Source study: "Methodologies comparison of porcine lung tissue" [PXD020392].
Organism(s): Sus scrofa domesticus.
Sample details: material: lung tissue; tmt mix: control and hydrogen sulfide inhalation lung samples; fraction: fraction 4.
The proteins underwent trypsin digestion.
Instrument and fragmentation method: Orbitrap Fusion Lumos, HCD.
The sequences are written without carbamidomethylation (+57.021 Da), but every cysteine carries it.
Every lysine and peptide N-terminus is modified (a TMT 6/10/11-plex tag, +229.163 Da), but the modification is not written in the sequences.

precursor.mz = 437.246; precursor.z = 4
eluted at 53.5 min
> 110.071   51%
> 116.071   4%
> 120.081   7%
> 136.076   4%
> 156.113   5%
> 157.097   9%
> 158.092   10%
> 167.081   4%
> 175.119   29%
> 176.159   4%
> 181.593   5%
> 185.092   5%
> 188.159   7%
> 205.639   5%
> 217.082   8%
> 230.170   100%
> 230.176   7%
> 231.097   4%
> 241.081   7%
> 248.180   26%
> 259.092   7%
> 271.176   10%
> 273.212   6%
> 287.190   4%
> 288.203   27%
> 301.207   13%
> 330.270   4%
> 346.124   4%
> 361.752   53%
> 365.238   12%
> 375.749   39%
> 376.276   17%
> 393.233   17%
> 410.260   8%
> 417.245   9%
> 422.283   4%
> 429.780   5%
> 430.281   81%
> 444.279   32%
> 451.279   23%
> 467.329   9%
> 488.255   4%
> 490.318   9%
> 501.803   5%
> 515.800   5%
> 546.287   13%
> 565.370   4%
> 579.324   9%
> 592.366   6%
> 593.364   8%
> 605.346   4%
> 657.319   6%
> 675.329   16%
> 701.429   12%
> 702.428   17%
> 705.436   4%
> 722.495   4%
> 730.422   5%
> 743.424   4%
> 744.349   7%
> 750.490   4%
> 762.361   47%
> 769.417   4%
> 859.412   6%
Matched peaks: [(110.071, "Imm-H"), (136.076, "Imm-Y"), (158.092, "y1-NH3"), (175.119, "y1"), (230.170, "whole tag"), (271.176, "y2-NH3"), (288.203, "y2"), (346.124, "int. SEE"), (365.238, "a1"), (375.749, "b2^2"), (393.233, "b1"), (417.245, "y3"), (444.279, "b3^2"), (546.287, "y4"), (657.319, "y5-H2O"), (675.329, "y5"), (722.495, "a2"), (744.349, "y6-H2O"), (750.490, "b2"), (762.361, "y6"), (859.412, "y7")]
Potential peptides:
  YKHPSEEELR, high, 99%
Mods: only the fixed ones | Elemental formula: C72[13C]8H126N18[15N]2O23 | Calculated mass: 1744.9514 Da | Order taken from the database: none